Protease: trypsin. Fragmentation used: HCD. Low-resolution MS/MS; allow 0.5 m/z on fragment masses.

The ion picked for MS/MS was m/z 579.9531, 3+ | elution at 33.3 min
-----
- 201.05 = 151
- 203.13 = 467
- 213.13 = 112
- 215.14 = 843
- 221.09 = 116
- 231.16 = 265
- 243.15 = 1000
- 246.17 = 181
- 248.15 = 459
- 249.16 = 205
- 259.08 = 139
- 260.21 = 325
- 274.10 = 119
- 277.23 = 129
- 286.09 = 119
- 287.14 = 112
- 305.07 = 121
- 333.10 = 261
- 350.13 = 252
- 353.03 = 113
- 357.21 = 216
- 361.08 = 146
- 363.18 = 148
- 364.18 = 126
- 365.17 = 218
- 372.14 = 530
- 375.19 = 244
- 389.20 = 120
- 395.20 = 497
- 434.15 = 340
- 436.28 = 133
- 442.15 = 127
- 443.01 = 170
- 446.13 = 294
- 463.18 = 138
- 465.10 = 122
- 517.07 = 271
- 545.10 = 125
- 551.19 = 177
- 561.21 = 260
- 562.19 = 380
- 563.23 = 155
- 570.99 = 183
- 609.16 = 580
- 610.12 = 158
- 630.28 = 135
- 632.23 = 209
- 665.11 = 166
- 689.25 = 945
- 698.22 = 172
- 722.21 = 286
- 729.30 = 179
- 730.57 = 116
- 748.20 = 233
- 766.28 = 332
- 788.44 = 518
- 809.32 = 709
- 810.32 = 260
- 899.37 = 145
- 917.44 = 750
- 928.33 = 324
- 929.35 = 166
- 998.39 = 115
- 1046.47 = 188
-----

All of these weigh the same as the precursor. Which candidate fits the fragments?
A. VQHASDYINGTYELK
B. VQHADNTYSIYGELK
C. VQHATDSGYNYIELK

Choose B, VQHADNTYSIYGELK. Tally of matched b and y ions: 5 for A, 15 for B and 6 for C.

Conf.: firm
Annotation: y2 260.21, y5++ 305.07, b6++ 333.10, b3 365.17, y3-NH3 372.14, y3 389.20, y4 446.13, b8++ 465.10, b5 551.19, y5 609.16, y5 13C 610.12, b6 665.11, y6 722.21, b7-H2O 748.20, b7 766.28, y7 809.32, y7 13C 810.32